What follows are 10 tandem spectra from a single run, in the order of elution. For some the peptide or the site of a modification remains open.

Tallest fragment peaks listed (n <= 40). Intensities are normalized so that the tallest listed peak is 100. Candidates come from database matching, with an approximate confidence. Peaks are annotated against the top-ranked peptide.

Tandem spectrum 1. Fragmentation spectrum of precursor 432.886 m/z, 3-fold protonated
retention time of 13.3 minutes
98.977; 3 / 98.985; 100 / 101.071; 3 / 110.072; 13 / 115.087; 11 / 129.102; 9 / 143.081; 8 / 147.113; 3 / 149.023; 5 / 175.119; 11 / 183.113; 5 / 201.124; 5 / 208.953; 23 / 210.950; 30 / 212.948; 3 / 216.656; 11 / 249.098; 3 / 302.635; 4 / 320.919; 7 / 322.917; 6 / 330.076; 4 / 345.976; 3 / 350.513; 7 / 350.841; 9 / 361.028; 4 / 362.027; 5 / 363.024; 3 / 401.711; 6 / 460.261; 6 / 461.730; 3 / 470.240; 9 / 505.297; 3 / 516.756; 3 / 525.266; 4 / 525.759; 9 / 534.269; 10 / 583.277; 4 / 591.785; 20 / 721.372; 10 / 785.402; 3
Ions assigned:
mz,ion
101.071,imm(Q)
110.072,imm(H)
175.119,y1
201.124,a2
401.711,y6++
460.261,y3
461.730,y7-NH3++
470.240,y7++
525.266,y8-H2O++
525.759,y8-NH3++
534.269,y8++
591.785,y9++
Rank 1: LDQHQVDRER via the M+1 peak
Confidence: 99%
Share of listed intensity explained: 26%
Order taken from the database: Q5-D7, R8-E9

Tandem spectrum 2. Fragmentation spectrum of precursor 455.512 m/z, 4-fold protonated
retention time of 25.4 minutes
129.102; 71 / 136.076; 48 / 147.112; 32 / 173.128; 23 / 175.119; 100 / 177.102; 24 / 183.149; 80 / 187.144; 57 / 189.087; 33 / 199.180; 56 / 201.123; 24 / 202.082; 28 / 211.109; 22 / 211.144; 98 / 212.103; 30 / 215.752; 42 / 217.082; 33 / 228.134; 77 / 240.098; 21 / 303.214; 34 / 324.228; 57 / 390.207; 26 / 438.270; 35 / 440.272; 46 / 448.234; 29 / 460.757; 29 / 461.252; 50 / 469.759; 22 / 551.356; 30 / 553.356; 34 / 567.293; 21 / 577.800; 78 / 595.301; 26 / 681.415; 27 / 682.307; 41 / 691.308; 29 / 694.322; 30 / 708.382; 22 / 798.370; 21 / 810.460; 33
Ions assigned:
mz,ion
175.119,y1
211.109,b2-NH3
228.134,b2
303.214,y2
324.228,internal-PLI
438.270,b4
440.272,y3
460.757,y7-H2O++
461.252,y7-NH3++
469.759,y7++
551.356,b5
553.356,y4
577.800,y9++
681.415,y5
810.460,y6
Rank 1: VQPLIISEQEQLHKR via the M+1 peak
Confidence: 99%
Share of listed intensity explained: 42%
Order taken from the database: V1-Q2, P3-L4, S7-E8

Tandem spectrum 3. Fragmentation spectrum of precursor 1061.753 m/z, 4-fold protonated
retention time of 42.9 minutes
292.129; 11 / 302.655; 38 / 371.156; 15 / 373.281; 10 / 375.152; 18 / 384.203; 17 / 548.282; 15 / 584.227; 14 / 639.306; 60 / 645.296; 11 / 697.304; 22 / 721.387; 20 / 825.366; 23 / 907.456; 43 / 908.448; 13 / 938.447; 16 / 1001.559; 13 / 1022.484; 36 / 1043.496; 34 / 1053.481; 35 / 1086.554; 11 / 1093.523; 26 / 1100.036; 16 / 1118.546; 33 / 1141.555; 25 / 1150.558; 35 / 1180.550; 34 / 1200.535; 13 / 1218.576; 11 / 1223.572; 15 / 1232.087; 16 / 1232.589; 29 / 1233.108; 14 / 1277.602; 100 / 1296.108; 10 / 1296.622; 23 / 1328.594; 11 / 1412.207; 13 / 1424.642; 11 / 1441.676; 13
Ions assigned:
mz,ion
292.129,internal-YQ
371.156,internal-GDTP
373.281,y3
375.152,internal-TGDT
584.227,b5
639.306,y12++
645.296,internal-PERFD
697.304,b6
721.387,y6
825.366,b7
907.456,y8
938.447,b8
1022.484,y9
1043.496,b17++
1053.481,b9
1093.523,y10
1100.036,b18++
1141.555,b19-H2O++
1150.558,b19++
1180.550,y11
1200.535,b10
1223.572,b20-NH3++
1232.087,b20++
1232.589,b20++ M+1
1277.602,y12
1296.108,b21++
1328.594,b11
1424.642,b12-NH3
1441.676,b12
Rank 1: HQC(cam)GTIQLDFQLPERFDLTYQTGDTPSADGEC(cam)STILK via the M+2 peak
Confidence: 98%
Share of listed intensity explained: 78%
Order taken from the database: H1-T5, P13-D17, T22-T25, G30-E31, C32-T34, I35-K37

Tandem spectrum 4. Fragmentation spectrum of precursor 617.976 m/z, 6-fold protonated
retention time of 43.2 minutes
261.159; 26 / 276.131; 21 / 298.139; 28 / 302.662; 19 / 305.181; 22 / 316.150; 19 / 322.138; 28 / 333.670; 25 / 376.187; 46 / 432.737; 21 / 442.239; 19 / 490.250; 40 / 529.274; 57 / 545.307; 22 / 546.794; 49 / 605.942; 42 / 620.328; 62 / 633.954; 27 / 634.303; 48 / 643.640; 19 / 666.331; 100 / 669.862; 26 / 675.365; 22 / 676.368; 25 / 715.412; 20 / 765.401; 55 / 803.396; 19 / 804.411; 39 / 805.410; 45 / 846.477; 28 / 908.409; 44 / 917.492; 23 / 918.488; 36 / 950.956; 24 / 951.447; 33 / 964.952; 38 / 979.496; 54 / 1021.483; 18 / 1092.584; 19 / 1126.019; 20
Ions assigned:
mz,ion
261.159,internal-FL
305.181,y3
322.138,b3
333.670,y6++
376.187,internal-FLD
432.737,y8++
442.239,y4
490.250,y9++
529.274,y5
546.794,y10++
620.328,y11++
666.331,y6
669.862,y12++
675.365,y18+++
765.401,y7
979.496,y9
1092.584,y10
Rank 1: YGTPDELRELVDEC(cam)HHQGIIVFLDVVHSHASK via the M+2 peak
Confidence: 85%
Share of listed intensity explained: 50%
Order taken from the database: Y1-T3, P4-C14, H15-I20, A30-K32

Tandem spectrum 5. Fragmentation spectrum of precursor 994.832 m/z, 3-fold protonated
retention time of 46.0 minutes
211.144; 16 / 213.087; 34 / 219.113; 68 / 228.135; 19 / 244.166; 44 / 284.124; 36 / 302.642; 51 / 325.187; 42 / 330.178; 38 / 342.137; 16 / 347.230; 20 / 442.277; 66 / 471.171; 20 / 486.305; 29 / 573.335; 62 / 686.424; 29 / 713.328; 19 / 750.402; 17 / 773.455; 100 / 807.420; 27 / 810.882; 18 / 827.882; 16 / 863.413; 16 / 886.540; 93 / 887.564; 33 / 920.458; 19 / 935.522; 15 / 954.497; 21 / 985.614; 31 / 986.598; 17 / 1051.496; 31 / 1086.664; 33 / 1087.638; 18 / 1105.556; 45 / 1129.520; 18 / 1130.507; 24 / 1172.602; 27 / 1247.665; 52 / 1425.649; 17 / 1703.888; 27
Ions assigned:
mz,ion
347.230,y3
920.458,y8
1051.496,y9
1105.556,b10
Rank 1: KIMSTNSTEIPINVEC(cam)LMEDTDISLK via the M+1 peak
Confidence: 55%

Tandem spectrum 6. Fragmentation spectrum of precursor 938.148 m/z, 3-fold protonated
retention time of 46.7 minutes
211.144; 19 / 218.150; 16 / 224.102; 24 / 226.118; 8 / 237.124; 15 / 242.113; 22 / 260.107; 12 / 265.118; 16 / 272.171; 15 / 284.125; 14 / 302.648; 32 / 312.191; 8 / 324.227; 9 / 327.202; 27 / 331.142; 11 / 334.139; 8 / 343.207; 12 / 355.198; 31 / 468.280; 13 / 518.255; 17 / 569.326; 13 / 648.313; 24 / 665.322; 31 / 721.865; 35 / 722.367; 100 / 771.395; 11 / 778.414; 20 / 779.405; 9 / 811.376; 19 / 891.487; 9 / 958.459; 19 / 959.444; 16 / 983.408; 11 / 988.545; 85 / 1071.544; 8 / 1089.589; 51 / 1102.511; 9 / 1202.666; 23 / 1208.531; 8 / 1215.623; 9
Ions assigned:
mz,ion
218.150,y2
224.102,internal-PSG-H2O
237.124,a2
242.113,internal-PSG
265.118,b2
312.191,internal-ITP
324.227,internal-PII
331.142,internal-C(cam)VA
334.139,b3-H2O
355.198,internal-PSGL
468.280,internal-PSGLI
518.255,y5
569.326,internal-PSGLIT
665.322,y6
778.414,y7
891.487,y8
983.408,b9
988.545,y9
1089.589,y10
1202.666,y11
Rank 1: YTSSDVC(cam)VAVATPSGLITPIIFNADAK via the M+2 peak
Confidence: 90%
Share of listed intensity explained: 52%
Order taken from the database: Y1-T2, S3-A9, V10-L16, N23-D25, A26-K27

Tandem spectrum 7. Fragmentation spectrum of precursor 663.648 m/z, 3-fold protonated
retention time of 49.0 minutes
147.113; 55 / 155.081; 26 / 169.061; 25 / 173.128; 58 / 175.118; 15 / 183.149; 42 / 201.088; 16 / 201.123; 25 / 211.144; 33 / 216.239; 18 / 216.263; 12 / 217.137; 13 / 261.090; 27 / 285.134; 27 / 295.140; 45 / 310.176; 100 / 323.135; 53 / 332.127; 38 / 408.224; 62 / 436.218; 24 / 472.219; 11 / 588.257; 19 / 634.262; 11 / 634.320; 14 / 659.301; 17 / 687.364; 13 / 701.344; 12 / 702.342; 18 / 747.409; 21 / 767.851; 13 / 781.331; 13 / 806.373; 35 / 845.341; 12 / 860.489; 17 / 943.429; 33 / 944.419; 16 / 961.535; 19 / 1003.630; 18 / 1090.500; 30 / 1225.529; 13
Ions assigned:
mz,ion
147.113,y1
155.081,internal-GP
169.061,b2-H2O
183.149,internal-PL-CO
201.088,internal-EA
211.144,internal-PL
261.090,internal-ME
285.134,internal-FH
310.176,y2
323.135,b4-H2O
332.127,internal-MEA
436.218,b5-H2O
472.219,y7++
659.301,y5
702.342,y11++
767.851,y12++
806.373,y6
943.429,y7
1090.500,y8
Rank 1: EGGPLMEAIFHFAYDYK via the M+1 peak
Confidence: 99%
Share of listed intensity explained: 58%
Order taken from the database: E1-L5, E7-I9, A13-D15

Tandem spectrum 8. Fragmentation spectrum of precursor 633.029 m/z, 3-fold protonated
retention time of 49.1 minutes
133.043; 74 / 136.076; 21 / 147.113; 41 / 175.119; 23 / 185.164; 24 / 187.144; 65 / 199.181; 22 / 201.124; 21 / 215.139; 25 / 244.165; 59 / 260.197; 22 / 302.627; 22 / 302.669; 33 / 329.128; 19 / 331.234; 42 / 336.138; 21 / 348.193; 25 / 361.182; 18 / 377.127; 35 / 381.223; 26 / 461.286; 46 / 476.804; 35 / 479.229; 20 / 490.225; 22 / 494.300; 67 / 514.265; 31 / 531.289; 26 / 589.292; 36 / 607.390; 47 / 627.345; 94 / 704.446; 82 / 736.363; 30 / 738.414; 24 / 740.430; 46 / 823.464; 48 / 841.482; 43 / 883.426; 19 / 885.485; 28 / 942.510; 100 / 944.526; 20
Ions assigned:
mz,ion
136.076,imm(Y)
147.113,y1
187.144,internal-LT-CO
215.139,internal-LT
260.197,y2
331.234,y3
336.138,internal-GFM
348.193,internal-IYA
479.229,internal-MIYA
494.300,y4
514.265,b5
607.390,y5
627.345,b6
738.414,y6
740.430,b7
823.464,b8-H2O
841.482,b8
885.485,y7
942.510,y8
Rank 1: KQGAELLTIGFMIYALK via the M+1 peak
Confidence: 99%
Share of listed intensity explained: 54%
Order taken from the database: K1-E5

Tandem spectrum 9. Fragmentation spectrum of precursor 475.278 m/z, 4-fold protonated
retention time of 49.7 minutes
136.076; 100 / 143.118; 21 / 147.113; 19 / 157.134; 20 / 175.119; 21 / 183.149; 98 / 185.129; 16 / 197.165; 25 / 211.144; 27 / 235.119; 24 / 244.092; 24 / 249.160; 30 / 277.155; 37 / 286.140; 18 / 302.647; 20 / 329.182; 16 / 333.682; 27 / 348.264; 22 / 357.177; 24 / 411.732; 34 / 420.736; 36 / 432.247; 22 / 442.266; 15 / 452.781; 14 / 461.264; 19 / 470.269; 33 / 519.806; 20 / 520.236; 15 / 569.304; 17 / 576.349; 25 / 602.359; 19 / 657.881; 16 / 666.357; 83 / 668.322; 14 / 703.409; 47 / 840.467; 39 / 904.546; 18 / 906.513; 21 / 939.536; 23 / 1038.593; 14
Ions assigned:
mz,ion
136.076,imm(Y)
157.134,a2
175.119,y1
185.129,b2
244.092,internal-AGD
249.160,internal-LY-CO
277.155,internal-LY
286.140,internal-GDL
329.182,a4
357.177,b4
411.732,y7-H2O++
420.736,y7++
461.264,y8-H2O++
519.806,y9++
576.349,y10++
602.359,y5
657.881,y11++
703.409,y6
840.467,y7
939.536,y8
Rank 1: LAGDLLYLVVHTLEGKR via the M+1 peak
Confidence: 99%
Share of listed intensity explained: 52%
Order taken from the database: L1-A2, G3-D4, L13-K16

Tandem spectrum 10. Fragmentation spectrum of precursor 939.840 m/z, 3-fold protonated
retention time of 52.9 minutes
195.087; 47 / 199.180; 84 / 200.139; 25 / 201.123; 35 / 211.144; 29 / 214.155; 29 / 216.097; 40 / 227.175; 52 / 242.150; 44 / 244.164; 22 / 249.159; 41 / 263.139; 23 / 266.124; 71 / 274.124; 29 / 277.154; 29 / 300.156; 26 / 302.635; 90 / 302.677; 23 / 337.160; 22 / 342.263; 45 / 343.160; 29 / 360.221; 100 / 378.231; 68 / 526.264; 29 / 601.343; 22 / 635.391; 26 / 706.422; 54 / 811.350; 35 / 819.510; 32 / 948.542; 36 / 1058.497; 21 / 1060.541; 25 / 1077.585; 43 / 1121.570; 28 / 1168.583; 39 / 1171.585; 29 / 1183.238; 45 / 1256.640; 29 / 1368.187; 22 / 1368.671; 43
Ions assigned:
mz,ion
199.180,a2
227.175,b2
300.156,internal-DAL
343.160,internal-IND
635.391,y5
706.422,y6
819.510,y7
948.542,y8
1077.585,y9
1171.585,b11
1256.640,b23-NH3++
Rank 1: LLLDSTEGRDALINDLEELASFLLR via the M+1 peak
Confidence: 90%
Share of listed intensity explained: 28%
Order taken from the database: L3-A11, L12-L16, S21-R25

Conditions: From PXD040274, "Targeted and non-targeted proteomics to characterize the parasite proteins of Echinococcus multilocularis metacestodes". In terms of species, the sample is from Echinococcus multilocularis. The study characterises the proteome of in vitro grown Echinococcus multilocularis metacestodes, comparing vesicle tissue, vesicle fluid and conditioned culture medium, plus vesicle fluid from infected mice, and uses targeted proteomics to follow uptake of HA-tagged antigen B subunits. Sample details: material: metacestode vesicle tissue; method: nanoLC C18, Q Exactive, data-dependent label-free. Peptides were produced with trypsin as the protease. Peptides were fragmented with HCD.